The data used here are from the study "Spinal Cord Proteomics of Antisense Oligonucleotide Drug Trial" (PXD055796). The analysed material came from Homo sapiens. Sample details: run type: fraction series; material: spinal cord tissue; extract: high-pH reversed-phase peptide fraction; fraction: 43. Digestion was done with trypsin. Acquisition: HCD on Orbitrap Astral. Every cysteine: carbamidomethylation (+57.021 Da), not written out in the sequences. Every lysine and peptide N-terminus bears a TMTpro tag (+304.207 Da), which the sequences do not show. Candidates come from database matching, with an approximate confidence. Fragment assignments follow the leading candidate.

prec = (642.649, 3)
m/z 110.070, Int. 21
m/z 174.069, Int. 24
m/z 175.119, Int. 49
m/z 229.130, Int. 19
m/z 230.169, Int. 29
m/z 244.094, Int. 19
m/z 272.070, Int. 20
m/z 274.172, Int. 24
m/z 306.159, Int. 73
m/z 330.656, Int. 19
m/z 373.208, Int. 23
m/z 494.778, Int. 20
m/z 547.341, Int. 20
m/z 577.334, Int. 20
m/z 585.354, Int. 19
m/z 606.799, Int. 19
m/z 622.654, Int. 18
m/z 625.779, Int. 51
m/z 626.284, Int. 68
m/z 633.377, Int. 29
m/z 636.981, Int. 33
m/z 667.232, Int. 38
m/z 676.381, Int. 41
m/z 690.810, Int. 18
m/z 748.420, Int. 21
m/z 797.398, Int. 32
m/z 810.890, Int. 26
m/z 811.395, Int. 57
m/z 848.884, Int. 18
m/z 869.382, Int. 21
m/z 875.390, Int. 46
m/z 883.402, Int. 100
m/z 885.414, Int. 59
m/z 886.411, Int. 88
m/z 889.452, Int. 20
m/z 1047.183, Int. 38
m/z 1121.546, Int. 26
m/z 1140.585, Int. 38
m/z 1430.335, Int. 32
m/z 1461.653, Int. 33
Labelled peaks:
175.12 y1
306.16 y2
625.78 y10^2
547.34 b2
676.38 b3
810.89 b11^2
636.98 precursor-NH3^3
626.28 y10^2 13C
Best candidate: IEEVRDAMENEMR - probable
Mods: only the fixed ones
Formula: C72[13C]7H133N21[15N]2O28S2
Calculated mass: 1924.9307 Da
Protein's organism: Homo sapiens
Measured neutral mass: 1924.925 Da
Stretches of unproven order: I1-E2, V4-E11